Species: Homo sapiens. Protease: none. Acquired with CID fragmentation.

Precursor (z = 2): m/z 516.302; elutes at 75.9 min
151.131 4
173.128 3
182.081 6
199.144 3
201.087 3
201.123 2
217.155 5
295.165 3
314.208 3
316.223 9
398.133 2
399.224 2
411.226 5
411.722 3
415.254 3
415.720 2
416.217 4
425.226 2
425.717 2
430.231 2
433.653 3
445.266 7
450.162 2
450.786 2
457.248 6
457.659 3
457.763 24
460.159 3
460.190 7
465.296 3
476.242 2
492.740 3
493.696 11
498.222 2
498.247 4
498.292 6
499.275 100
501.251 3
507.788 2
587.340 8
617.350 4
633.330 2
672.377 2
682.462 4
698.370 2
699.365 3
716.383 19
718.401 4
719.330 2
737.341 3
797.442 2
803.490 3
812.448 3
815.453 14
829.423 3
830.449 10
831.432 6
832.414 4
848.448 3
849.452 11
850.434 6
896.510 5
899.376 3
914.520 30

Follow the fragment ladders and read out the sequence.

With a charge of 2+, the precursor at m/z 516.302 amounts to 1030.589 Da as a neutral molecule.

y ions in order from the C-terminus, measured from water plus a proton (19.018):
y2 217.155: +198.137 = a gap consistent with V + V
y3 316.223: +99.068 = V
y4 445.266: +129.043 = E
y6 617.350: +172.084 = a gap that may be A + T (this step gives no order)
y7 718.401: +101.051 = T
What is left from the last y ion to MH+: 313.20 = a gap, left open

Beginning at a proton (1.007), read the b ions from the N-terminus:
b2 201.123: +200.116 = a gap that may be L/I + S, or T + V (this step gives no order)
b3 314.208: +113.085 = L/I
b4 415.254: +101.046 = T
b6 587.340: +172.086 = a gap that may be A + T (this step gives no order)
b7 716.383: +129.043 = E
b8 815.453: +99.070 = V
b9 914.520: +99.067 = V
From the last b ion up to MH+ less water: 99.07 = V

The steps fix [gap 200.116]LT[gap 172.086]EVVV, where a mass stands for residues that they leave open. Mass does not tell L from I, so L stands for either.

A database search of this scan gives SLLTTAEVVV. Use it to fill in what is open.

SL weighs 200.116, for the gap of 200.116.
TA weighs 172.085, for the gap of 172.086.
Total: 1030.591 Da calculated, 1030.589 Da from the precursor.

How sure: secure, 99%
Annotated peaks: {"217.155": "y2 +VV", "316.223": "y3 +V", "445.266": "y4 +E", "617.350": "y6 +TA", "718.401": "y7 +T", "201.123": "b2 +SL", "314.208": "b3 +L", "415.254": "b4 +T", "587.340": "b6 +TA", "716.383": "b7 +E", "815.453": "b8 +V", "914.520": "b9 +V", "199.144": "y2-H2O", "498.292": "b5-H2O", "698.370": "b7-H2O", "797.442": "b8-H2O", "896.510": "b9-H2O", "173.128": "a2", "507.788": "parent-NH3^2", "399.224": "int(AEVV)"}